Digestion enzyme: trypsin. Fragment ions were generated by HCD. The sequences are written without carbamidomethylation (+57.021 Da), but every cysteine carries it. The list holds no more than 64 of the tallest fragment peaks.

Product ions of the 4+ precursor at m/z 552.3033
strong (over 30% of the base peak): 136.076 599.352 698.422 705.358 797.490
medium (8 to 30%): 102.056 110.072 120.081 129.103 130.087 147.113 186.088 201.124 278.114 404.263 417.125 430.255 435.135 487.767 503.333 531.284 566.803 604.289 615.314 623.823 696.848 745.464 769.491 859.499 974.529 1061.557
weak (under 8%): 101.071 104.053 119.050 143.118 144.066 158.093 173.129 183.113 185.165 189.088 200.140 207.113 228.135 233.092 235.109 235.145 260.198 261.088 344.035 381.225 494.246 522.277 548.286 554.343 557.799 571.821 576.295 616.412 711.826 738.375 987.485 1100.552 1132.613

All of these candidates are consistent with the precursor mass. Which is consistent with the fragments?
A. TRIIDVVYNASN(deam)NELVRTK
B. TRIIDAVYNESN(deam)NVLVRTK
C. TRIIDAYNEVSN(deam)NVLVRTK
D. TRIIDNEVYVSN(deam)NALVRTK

The answer is A. Matched b and y ions per candidate: 17 for A, 5 for B, 5 for C and 5 for D.

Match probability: 0.99
Ion assignments: y1 +K (147.113) | y3 +RT (404.263) | y4 +V (503.333) | y5 +L (616.412) | y6 +E (745.464) | y7 +N (859.499) | y7^2+ (430.255) | y8 +N(deam) (974.529) | y8^2+ (487.767) | y9 +S (1061.557) | y9^2+ (531.284) | y10^2+ +A (566.803) | y11^2+ +N (623.823) | y12^2+ +Y (705.358) | b5 (599.352) | b6 +V (698.422) | b7 +V (797.490) | y1-H2O (129.103) | y1-NH3 (130.087) | y9-H2O^2+ (522.277) | y10-H2O^2+ (557.799) | y11-NH3^2+ (615.314) | y12-NH3^2+ (696.848) | a7 (769.491) | internal NA-CO (158.093) | internal NA (186.088) | internal YN (278.114) | imm. E (102.056) | imm. Y (136.076)